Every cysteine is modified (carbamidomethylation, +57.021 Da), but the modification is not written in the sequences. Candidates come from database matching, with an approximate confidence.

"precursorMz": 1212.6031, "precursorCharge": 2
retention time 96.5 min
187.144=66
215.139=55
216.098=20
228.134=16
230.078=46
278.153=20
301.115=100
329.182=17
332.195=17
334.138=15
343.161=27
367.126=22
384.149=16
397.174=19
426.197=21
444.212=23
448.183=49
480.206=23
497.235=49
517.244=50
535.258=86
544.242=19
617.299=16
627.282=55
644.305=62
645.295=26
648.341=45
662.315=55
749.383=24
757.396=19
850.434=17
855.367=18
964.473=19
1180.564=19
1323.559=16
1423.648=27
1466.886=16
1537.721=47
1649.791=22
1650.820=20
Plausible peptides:
1. TLNDAFIILDESQNTTIEQMK (prob. 0.99)
Precursor mass error: +1.1 ppm
Backbone bonds with an ion: 12 of 20
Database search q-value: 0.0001
Fragment matches:
187.144=66 [a2]
215.139=55 [b2]
216.098=20 [internal SQ]
228.134=16 [internal LN]
230.078=46 [internal ND]
278.153=20 [y2]
301.115=100 [internal NDA]
329.182=17 [b3]
332.195=17 [internal AFI]
334.138=15 [internal DAF]
343.161=27 [internal LND]
367.126=22 [?]
384.149=16 [?]
397.174=19 [?]
426.197=21 [b4-H2O]
444.212=23 [b4]
448.183=49 [internal NDAF]
480.206=23 [?]
497.235=49 [b5-H2O]
517.244=50 [y4-H2O]
535.258=86 [y4]
544.242=19 [?]
617.299=16 [?]
627.282=55 [?]
644.305=62 [b6-H2O]
645.295=26 [b6-NH3]
648.341=45 [y5]
662.315=55 [b6]
749.383=24 [y6]
757.396=19 [b7-H2O]
850.434=17 [y7]
855.367=18 [?]
964.473=19 [y8]
1180.564=19 [?]
1323.559=16 [?]
1423.648=27 [y12]
1466.886=16 [?]
1537.721=47 [?]
1649.791=22 [y14]
1650.820=20 [?]

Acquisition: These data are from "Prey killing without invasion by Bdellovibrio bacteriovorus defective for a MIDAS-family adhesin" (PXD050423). For digestion, trypsin was used. Instrument = Q Exactive; fragmentation = HCD.